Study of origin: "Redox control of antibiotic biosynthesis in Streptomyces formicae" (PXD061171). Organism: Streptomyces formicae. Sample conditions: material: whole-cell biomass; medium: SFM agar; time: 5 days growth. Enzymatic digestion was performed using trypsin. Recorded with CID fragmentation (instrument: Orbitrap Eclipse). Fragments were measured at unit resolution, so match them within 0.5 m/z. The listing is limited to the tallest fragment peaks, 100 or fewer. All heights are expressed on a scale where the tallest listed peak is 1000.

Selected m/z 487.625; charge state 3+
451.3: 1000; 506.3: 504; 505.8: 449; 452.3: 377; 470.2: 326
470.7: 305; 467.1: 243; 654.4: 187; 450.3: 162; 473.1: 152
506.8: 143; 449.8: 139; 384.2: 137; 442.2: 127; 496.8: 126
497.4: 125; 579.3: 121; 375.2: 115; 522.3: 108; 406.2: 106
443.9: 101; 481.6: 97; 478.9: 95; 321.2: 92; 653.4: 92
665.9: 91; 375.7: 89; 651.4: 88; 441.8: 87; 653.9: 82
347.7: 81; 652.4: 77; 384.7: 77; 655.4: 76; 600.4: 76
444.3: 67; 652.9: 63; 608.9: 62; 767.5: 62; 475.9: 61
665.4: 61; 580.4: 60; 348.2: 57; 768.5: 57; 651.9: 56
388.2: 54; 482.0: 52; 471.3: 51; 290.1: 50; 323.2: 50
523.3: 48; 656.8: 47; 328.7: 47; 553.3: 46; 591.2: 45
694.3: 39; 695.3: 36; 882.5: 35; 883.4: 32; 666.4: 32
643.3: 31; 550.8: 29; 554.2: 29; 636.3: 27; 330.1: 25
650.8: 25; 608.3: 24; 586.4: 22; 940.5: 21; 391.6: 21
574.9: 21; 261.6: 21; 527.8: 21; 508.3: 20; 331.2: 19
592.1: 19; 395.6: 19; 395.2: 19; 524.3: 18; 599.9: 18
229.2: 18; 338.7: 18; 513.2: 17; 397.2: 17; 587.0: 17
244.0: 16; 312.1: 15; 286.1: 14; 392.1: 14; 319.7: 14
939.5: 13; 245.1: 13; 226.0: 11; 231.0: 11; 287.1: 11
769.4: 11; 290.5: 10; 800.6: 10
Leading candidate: [+304.2071]-FTTLDGAK[+304.2071] 99%
Modifications: a TMTpro tag on the N-terminus and a TMTpro tag on K8
Molecular formula: C54[13C]14H111N11[15N]4O19
Theoretical neutral mass: 1459.8532 Da
Share of listed intensity explained: 36%
Bonds covered: 6 of 7
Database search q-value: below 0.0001
From protein: Phenylalanine--tRNA ligase beta subunit (pheT, A0A291Q3X9)
Location: 296-303
Neutral mass: 1459.853 Da
Order not shown by the fragments: F1-T2
Labelled peaks: 451.3 is y1; 505.8 is b7++ or y7++; 470.2 is b6++; 654.4 is b3; 384.2 is b4++; 442.2 is b5++; 579.3 is y3; 522.3 is y2; 481.6 is p-H2O+++; 347.7 is y4++; 655.4 is b3 isotope; 767.5 is b4; 580.4 is y3 isotope; 523.3 is y2 isotope; 553.3 is b2; 694.3 is y4; 882.5 is b5